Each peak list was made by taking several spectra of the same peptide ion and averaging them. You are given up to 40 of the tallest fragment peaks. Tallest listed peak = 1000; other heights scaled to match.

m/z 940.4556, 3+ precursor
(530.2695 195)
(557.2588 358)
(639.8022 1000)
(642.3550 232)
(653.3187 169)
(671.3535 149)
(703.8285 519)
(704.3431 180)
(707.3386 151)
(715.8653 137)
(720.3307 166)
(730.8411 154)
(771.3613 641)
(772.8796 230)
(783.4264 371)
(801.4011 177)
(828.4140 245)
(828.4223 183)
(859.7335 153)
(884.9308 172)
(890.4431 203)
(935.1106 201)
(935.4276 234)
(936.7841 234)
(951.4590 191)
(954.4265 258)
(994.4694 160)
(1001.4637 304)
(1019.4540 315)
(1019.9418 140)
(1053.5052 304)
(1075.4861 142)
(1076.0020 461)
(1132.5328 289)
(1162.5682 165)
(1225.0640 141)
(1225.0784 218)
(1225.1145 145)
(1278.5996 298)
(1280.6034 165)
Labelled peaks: y6 720.3307 | y8 +AV 890.4431 | y9 +Y 1053.5052 | y11 +PQ 1278.5996 | y11++ 639.8022 | y12++ +Q 703.8285 | y16++ 954.4265 | y18++ +IE 1075.4861 | y20++ +WL 1225.0784 | y21+++ +Q 859.7335 | b4 557.2588 | b6 +LI 783.4264 | b11++ 707.3386 | b12++ +Q 771.3613 | b5-NH3 653.3187
Candidate peptides:
* LEQWLIENHSYQPQYAVSELN[+0.9840]EK: 90%
Formula: C127H187N31O42 | Calculated mass: 2818.3450 Da | Backbone bonds with an ion: 11 of 22

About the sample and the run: The analysed material came from Zea mays. Fragmentation type: CID.